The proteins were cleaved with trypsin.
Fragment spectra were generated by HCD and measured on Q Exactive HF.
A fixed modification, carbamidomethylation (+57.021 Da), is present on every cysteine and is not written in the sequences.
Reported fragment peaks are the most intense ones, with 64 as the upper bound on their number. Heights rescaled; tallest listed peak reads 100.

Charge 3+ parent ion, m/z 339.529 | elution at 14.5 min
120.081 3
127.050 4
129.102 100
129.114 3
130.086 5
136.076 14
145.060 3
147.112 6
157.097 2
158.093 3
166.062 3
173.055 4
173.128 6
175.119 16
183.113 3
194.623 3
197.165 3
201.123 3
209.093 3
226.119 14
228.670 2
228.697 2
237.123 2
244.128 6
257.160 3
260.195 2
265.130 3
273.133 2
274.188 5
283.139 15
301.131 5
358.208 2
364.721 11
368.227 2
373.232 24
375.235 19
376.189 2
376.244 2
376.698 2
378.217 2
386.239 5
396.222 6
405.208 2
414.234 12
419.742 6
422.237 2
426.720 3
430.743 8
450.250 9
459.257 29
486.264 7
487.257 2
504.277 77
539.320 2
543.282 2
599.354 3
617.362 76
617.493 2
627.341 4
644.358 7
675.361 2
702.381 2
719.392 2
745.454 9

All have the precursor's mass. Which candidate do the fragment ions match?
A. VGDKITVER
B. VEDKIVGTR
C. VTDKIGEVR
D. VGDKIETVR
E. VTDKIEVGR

Option D.

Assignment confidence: 0.99
Explained peaks:
a2+: 129.102
imm. R: 129.114
GD-CO internal: 145.060
b2+: 157.097
y1-NH3+: 158.093
GD internal: 173.055
TV-CO internal: 173.128
y1+: 175.119
TV-H2O internal: 183.113
TV internal: 201.123
a3+: 244.128
y2-NH3+: 257.160
y2+: 274.188
y3-NH3+: 358.208
y6-NH3++: 364.721
y6++: 373.232
y3+: 375.235
GDKI internal: 414.234
y7-NH3++: 422.237
y7++: 430.743
y8-H2O++: 450.250
y8++: 459.257
y4-H2O+: 486.264
y4-NH3+: 487.257
y4+: 504.277
y5-H2O+: 599.354
y5+: 617.362
y6+: 745.454